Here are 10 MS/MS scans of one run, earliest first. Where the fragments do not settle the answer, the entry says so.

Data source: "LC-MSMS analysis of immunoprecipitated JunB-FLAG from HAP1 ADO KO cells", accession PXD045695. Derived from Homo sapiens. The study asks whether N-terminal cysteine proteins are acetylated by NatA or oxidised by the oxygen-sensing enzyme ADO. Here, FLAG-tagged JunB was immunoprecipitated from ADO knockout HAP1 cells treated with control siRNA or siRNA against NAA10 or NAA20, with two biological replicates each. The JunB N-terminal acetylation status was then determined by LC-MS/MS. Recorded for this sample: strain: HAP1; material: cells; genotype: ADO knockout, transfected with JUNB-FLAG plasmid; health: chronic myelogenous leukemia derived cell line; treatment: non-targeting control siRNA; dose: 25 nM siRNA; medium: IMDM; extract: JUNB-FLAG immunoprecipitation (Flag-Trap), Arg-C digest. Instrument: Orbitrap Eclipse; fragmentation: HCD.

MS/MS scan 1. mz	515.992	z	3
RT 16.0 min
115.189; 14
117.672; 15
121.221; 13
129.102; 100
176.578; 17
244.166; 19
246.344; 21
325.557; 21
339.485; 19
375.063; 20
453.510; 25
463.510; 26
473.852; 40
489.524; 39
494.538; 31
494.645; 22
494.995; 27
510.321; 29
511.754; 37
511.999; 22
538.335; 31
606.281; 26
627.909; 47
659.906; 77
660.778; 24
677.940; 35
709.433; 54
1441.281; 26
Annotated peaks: nothing assigned
Assignment: not identified

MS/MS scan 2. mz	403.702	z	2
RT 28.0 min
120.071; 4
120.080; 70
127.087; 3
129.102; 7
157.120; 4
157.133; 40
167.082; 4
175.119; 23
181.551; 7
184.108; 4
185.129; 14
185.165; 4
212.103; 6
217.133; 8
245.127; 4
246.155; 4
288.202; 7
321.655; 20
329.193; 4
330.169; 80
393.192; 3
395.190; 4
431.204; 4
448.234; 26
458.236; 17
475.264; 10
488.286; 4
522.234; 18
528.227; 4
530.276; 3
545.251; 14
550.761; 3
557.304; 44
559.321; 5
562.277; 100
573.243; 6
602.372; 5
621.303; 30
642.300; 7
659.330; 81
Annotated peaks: nothing assigned
Assignment: unknown

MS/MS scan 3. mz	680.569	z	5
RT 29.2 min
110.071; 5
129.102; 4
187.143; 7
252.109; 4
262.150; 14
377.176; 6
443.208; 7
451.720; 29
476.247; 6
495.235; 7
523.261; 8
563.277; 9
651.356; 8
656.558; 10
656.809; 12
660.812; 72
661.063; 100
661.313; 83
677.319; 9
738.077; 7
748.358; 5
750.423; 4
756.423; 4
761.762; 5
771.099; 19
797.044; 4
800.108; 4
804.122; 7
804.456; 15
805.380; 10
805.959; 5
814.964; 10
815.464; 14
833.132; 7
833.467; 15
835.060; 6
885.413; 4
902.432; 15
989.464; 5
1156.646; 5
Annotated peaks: nothing assigned
Assignment: no reliable match

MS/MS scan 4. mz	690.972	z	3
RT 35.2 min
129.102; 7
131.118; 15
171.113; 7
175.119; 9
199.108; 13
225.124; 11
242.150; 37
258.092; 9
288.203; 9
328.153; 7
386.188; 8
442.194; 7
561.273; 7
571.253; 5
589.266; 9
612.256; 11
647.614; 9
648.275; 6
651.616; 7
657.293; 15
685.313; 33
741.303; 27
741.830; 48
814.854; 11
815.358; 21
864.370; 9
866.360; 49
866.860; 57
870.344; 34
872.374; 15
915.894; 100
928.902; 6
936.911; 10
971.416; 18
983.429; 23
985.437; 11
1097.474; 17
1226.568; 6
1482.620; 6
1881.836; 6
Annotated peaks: nothing assigned
Assignment: no peptide assigned

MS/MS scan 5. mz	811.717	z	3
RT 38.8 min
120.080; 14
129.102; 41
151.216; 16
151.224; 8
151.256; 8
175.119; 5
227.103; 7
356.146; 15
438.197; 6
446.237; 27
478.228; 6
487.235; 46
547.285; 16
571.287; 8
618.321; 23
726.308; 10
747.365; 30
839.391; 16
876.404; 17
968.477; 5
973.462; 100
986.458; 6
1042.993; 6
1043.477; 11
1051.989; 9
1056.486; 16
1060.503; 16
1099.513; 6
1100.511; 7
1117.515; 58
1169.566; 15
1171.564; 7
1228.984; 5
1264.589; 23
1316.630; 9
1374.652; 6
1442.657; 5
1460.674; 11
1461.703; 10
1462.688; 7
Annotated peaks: nothing assigned
Assignment: no peptide assigned

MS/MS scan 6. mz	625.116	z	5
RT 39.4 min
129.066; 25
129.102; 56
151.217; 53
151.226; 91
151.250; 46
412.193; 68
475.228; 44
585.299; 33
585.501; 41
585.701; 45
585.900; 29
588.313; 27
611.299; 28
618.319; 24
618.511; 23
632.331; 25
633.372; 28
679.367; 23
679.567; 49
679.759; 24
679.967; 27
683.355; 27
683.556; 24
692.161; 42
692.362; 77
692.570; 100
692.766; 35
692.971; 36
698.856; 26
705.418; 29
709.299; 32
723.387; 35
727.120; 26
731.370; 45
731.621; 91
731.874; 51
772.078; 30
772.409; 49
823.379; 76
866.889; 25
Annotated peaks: nothing assigned
Assignment: unassigned

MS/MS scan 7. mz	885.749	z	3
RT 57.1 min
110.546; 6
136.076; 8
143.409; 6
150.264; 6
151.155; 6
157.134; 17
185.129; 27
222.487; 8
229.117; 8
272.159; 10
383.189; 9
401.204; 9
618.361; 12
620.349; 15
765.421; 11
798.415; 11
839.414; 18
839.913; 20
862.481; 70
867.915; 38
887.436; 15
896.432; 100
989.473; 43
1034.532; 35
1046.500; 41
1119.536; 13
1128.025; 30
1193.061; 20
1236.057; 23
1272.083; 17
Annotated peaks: nothing assigned
Assignment: no confident match

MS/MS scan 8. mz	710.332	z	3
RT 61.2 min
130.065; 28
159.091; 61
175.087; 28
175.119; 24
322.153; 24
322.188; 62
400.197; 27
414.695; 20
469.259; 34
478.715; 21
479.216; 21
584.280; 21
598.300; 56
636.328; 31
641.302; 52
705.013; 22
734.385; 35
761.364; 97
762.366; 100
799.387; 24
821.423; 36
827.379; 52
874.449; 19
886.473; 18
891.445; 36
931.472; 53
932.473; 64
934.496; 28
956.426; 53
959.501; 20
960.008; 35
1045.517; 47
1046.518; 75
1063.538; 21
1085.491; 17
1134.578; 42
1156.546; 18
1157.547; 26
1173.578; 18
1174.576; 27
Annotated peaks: nothing assigned
Assignment: not identified

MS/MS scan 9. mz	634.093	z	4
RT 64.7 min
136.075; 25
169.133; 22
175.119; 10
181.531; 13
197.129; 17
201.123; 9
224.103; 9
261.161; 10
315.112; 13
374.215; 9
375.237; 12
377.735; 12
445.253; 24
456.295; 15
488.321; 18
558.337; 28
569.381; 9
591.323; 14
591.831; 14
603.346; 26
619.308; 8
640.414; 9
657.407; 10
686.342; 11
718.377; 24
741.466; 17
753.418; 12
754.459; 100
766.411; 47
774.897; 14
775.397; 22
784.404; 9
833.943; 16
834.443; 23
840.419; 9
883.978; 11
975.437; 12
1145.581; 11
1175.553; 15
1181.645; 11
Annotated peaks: y1 +R at 175.119 | y4 +LAP at 456.295 | y5 +L at 569.381 | y6 +A at 640.414 | y7 +T at 741.466 | b14++ at 774.897 | b15++ +M at 840.419 | b8-NH3 at 834.443 | b14++ isotope at 775.397
Assignment: LPKETPGQHFEGLNMLTALLAPR - good, 90%
Intensity explained: 18%
Order not fixed by the main ion series: L1-N14, L20-P22

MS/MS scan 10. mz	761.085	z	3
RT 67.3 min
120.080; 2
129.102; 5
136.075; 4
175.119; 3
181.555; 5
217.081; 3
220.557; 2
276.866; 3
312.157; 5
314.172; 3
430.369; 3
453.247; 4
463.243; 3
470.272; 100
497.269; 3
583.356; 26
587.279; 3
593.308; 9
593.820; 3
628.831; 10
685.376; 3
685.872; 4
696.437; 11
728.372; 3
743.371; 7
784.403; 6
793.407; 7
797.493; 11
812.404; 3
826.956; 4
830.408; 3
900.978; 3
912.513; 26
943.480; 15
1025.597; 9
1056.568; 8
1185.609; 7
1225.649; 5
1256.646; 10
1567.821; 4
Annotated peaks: nothing assigned
Assignment: unassigned